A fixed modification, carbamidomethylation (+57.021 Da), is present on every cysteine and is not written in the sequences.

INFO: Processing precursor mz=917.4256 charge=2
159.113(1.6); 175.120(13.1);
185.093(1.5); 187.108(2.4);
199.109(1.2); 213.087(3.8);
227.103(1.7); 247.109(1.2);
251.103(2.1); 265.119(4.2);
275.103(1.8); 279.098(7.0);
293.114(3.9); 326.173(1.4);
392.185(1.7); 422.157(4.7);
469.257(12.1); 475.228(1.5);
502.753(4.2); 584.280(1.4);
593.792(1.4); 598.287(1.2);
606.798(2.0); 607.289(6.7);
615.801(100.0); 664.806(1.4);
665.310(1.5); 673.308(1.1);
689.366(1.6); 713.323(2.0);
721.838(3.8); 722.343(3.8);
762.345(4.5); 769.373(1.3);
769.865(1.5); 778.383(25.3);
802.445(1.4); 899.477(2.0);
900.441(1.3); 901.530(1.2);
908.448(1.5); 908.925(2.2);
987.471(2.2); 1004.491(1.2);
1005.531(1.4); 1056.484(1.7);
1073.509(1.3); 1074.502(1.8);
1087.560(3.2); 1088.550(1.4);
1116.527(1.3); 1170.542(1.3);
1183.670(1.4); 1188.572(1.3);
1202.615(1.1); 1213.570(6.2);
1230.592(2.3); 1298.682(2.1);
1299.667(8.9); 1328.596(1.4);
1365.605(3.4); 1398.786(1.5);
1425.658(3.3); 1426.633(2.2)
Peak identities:
175.120: y(1) +R
469.257: y(3) +FF
584.280: y(4) +D
1004.491: y(7) +TYR
502.753: y(7)(2+)
1230.592: y(9) +PE
615.801: y(9)(2+)
673.308: y(10)(2+) +D
721.838: y(11)(2+) +P
778.383: y(12)(2+) +L
279.098: b(2) +YD
392.185: b(3) +L
1365.605: b(11)
987.471: y(7)-NH3
1213.570: y(9)-NH3
606.798: y(9)-H2O(2+)
607.289: y(9)-NH3(2+)
1328.596: y(10)-NH3
664.806: y(10)-NH3(2+)
1425.658: y(11)-NH3
713.323: y(11)-NH3(2+)
769.373: y(12)-H2O(2+)
769.865: y(12)-NH3(2+)
251.103: a(2)
185.093: int PD-CO
199.109: int PE-CO
213.087: int PD
227.103: int PE
247.109: int TY-H2O
265.119: int TY
326.173: int DLP
762.345: int PETYRD
665.310: y(10)-NH3(2+) isotope
722.343: y(11)(2+) isotope
Candidate: YDLPDPETYRDFFR (prob. 0.99)
Chemical formula: C85H116N20O26 | Precursor error: -0.2 ppm | Bond coverage: 8 of 13 | Precursor neutral mass: 1832.837 Da

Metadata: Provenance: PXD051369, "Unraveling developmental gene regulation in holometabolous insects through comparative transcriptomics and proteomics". The sample is from Bombyx mori. Recorded for this sample: material: whole animal; time: pupa, day 3 post-pupation; stage: pupa. The proteins were cleaved with trypsin. Acquired on Orbitrap Exploris 480 with HCD.